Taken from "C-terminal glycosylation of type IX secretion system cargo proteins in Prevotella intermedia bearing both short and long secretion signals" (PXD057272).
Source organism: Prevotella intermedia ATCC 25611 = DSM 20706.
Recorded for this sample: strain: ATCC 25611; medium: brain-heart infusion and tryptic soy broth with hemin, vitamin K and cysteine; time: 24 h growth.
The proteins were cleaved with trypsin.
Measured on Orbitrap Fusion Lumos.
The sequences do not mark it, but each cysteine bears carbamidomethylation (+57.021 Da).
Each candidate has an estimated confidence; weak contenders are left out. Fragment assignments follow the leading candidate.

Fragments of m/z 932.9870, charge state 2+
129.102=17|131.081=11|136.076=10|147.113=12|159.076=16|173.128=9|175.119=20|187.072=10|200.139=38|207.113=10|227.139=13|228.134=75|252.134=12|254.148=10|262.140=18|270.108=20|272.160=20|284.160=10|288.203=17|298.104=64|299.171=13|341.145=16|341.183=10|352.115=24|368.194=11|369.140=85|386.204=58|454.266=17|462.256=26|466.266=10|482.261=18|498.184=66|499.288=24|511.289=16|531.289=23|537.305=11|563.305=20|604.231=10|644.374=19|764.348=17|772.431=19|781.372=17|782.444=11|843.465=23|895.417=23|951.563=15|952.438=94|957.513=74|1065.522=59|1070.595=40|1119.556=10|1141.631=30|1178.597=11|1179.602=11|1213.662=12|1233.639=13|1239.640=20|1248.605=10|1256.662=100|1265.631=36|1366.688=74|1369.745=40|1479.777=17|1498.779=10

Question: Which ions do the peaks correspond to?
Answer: y1+ at 147.113; y2+ at 262.140; y4+ at 462.256; y5+ at 563.305; y6+ at 781.372; y7+ at 895.417; y8+ at 952.438; y9+ at 1065.522; y10+ at 1178.597; y11+ at 1265.631; y12+ at 1366.688; y13+ at 1479.777; b2+ at 159.076; b3+ at 272.160; b4+ at 386.204; b5+ at 499.288; y1-H2O+ at 129.102; y6-NH3+ at 764.348; y11-NH3+ at 1248.605; b3-H2O+ at 254.148; b4-H2O+ at 368.194; b5-NH3+ at 482.261; b8-H2O+ at 782.444; a2+ at 131.081; internal AIN at 299.171; y10+ 13C at 1179.602

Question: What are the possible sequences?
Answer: SAINITSLLGNW[+31.9898]TSLDK
P(correct): 0.90

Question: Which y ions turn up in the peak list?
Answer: y1, y2, y4, y5, y6, y7, y8, y9, y10, y11, y12 and y13.

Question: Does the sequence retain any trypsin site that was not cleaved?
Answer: No missed sites.

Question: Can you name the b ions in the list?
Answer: b2, b3, b4 and b5.